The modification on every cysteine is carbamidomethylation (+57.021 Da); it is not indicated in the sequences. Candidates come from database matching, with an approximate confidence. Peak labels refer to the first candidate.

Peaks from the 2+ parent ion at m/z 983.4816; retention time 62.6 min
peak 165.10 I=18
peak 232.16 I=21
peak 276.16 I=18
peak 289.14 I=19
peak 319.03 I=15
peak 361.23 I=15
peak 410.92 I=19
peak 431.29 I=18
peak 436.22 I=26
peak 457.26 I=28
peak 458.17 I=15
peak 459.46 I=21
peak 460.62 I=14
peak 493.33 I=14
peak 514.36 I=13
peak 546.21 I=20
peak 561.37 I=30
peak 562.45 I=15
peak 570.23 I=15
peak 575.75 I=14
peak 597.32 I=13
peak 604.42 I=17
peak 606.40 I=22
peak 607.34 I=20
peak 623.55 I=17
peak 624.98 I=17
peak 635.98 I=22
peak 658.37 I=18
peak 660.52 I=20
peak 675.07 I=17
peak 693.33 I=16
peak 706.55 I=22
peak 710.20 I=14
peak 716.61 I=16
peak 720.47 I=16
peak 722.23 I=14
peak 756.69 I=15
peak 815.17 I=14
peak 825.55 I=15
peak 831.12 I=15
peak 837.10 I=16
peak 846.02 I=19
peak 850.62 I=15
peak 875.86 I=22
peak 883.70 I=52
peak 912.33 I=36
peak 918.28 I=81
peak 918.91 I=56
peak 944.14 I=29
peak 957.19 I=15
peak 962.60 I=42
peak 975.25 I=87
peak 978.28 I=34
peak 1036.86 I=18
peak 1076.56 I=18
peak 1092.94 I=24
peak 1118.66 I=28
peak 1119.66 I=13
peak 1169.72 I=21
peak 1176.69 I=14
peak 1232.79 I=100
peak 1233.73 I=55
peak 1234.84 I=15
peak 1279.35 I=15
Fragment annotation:
| m/z | ion |
|---|---|
| 1232.79 | y12 |
| 1233.73 | y12 M+1 |
| 561.37 | y5 |
| 1118.66 | y10 |
| 436.22 | b3 |
| 232.16 | y2 |
| 546.21 | b5-18 |
| 846.02 | y17(2+) |
| 276.16 | b2 |
| 361.23 | y3 |
| 562.45 | y5 M+1 |
| 825.55 | y7 |
| 493.33 | b4 |
| 1119.66 | y10 M+1 |
Candidate sequences:
1. FQCGAGIGGPPVTYTVEGR (prob. 99%)
PTMs: only the fixed ones
Theoretical neutral mass: 1964.9414 Da
Matched intensity: 25%
Backbone bonds with an ion: 9 of 18
Organism: Methylorubrum extorquens

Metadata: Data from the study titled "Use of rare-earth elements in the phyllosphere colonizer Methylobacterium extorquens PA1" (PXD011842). The sample is from Methylorubrum extorquens PA1. Recorded for this sample: strain: PA1; material: bacterial cells. Enzyme: trypsin. Tandem mass spectra were obtained on Orbitrap Fusion by means of HCD fragmentation. Fragment masses are of low resolution, good to about 0.5 m/z.